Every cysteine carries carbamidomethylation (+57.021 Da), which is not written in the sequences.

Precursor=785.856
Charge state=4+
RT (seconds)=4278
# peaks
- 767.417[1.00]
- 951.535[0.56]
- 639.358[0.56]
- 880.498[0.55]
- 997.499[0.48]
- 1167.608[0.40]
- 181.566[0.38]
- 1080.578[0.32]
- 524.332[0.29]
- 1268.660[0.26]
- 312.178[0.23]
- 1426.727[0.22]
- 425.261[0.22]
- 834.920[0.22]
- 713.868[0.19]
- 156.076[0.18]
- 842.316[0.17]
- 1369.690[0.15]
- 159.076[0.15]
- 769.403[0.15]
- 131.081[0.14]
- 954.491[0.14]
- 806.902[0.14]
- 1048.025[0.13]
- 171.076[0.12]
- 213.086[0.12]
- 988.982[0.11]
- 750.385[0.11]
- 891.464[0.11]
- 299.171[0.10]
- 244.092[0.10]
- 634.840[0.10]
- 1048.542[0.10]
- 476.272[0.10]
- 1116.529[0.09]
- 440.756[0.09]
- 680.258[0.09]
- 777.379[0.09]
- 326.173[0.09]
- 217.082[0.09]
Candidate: ASMDNENM(ox)HTPDIGGQGTTSEAIQDVIRH, 50%; alternatively ASM(ox)DNENMHTPDIGGQGTTSEAIQDVIRH, 45%
Protein's organism: Homo sapiens; Observed mass: 3139.395 Da
Assigned peaks for the first candidate: 131.081 (a2), 156.076 (y1), 159.076 (b2), 213.086 (internal PD), 217.082 (internal SE), 244.092 (internal NE), 312.178 (y2), 326.173 (internal PDI), 425.261 (y3), 440.756 (y7++), 476.272 (y8++), 524.332 (y4), 634.840 (y11++), 639.358 (y5), 680.258 (b12++), 713.868 (y13++), 750.385 (y6-NH3), 767.417 (y6), 834.920 (y16++), 880.498 (y7), 891.464 (y17++), 951.535 (y8), 988.982 (y19-NH3++), 997.499 (y19++), 1048.025 (y20++), 1080.578 (y9), 1167.608 (y10), 1268.660 (y11), 1426.727 (y13)

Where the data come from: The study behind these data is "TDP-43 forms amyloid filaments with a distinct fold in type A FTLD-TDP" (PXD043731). Species sampled: Homo sapiens. Digested with chymotrypsin. Fragmentation by HCD; spectra measured on Orbitrap Eclipse.